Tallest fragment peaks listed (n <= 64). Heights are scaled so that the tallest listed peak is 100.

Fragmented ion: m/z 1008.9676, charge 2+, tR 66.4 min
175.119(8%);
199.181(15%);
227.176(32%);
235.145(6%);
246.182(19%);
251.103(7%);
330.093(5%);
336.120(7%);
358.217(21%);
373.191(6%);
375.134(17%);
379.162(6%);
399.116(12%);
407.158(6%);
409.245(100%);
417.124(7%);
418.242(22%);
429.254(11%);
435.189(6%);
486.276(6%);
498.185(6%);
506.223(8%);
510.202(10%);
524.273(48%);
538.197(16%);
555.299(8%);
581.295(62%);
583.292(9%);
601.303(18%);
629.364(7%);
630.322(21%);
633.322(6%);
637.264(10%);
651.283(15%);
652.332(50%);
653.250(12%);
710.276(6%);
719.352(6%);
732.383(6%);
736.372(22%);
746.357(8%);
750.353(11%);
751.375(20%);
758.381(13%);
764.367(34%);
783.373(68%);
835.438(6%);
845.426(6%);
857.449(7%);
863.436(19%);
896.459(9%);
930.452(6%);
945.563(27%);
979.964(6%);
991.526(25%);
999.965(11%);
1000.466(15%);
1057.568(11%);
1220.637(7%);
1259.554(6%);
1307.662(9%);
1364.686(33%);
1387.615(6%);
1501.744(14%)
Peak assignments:
- y1, 175.119
- b3, 330.093
- b4-H2O, 399.116
- b4, 417.124
- y4, 418.242
- b5-H2O, 498.185
- y6, 630.322
- b6, 653.250
- b7, 710.276
- y14++, 751.375
- y7, 758.381
- y8, 857.449
- y18++, 930.452
- precursor-H2O++, 999.965
- precursor-H2O++ iso1, 1000.466
- y10, 1057.568
- y11, 1220.637
- b12, 1259.554
- y12, 1307.662
- y13, 1364.686
- b13, 1387.615
- y14, 1501.744
Likeliest peptide: (+42.01)-DGDSVHGSYSLVQPDGSVR
Assignment confidence: 0.70
Lower-ranked matches: none close
Precursor neutral mass: 2015.921 Da

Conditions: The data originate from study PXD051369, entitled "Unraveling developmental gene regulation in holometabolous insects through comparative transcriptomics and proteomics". Species sampled: Bombyx mori. Conditions of this sample: material: whole animal; time: pupa, day 3 post-pupation; stage: pupa. The proteins were cleaved with trypsin. The spectra come from Orbitrap Exploris 480, and fragmentation was by HCD.